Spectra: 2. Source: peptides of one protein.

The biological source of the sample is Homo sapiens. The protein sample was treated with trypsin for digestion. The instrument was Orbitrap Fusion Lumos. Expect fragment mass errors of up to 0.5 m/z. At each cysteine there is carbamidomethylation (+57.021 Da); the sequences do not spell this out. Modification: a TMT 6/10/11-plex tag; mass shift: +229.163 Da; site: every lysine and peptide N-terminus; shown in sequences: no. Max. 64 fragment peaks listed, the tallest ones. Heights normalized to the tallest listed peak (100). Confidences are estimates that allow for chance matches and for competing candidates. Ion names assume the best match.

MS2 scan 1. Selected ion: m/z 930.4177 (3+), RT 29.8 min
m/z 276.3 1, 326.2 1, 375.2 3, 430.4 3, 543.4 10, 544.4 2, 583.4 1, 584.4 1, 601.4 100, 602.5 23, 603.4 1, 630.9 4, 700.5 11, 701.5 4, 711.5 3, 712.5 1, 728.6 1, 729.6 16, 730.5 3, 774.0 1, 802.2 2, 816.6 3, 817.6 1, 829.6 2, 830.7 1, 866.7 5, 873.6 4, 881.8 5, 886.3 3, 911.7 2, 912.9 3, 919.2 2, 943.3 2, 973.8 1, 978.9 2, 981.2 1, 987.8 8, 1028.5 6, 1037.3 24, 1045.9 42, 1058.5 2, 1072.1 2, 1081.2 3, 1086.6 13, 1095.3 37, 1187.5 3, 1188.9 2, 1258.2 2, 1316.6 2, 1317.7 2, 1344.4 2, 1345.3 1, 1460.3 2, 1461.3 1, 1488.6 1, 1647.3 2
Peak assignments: y2 +TR at 276.3, y3 +V at 375.2, y5 +PE at 601.4, y6 +V at 700.5, y9 +DNE at 1058.5, b2 +SL at 430.4, b3 +L at 543.4, b5 +SV at 729.6, b6 +S at 816.6, b10 at 1316.6, b18^2 at 1095.3, b5-18 at 711.5, b17-17^2 at 1037.3, b3 13C at 544.4, y5 13C at 602.5, b5-18 13C at 712.5, b5 13C at 730.5, b6 13C at 817.6, b10 13C at 1317.7
Sequence: SLLSVSS[Phospho]GM[Oxidation]EGDNEDNEVPEVTR
How sure: 90%
Other contenders: SLLSVS[Phospho]SGM[Oxidation]EGDNEDNEVPEVTR [10%]
The peaks do not settle the modification site.

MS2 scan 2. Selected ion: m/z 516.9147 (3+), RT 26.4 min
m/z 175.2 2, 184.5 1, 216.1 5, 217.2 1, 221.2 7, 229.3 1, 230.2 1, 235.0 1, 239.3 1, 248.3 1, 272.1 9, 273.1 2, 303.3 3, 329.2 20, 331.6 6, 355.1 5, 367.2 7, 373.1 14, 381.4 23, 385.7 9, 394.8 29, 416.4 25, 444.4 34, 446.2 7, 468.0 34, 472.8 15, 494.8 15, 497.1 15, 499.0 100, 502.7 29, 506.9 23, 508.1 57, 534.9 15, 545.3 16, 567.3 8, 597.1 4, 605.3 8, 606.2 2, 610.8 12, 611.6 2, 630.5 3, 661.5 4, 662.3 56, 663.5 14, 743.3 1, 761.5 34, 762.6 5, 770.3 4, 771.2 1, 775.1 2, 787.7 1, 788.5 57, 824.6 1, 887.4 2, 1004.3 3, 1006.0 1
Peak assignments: y2 +PR at 272.1, y4 +SG at 416.4, y5 +E at 545.3, y6^2 +Y[Phospho] at 394.8, y7^2 +V at 444.4, y8^2 +G at 472.8, b3 +VEF at 605.3, b4 +G at 662.3, b5 +V at 761.5, b5^2 at 381.4, b6 +Y[Phospho] at 1004.3, b6^2 at 502.7, b7^2 +E at 567.3, y6-18 at 770.3, y6-18^2 at 385.7, b9-18^2 at 630.5, y3 or b1 at 329.2, y10^2 or b8^2 at 610.8, b3 13C at 606.2, b4 13C at 663.5, b5 13C at 762.6, y6-18 13C at 771.2
Sequence: VEFGVY[Phospho]ESGPR
How sure: 99%
Other contenders: none

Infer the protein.
Phosphoinositide 3-kinase adapter protein 1 (PIK3AP1, Q6ZUJ8).

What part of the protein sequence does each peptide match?
VEFGVYESGPR (689-699), SLLSVSSGMEGDNEDNEVPEVTR (734-756).

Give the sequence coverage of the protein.
That is 34 of 805 residues, so 4%.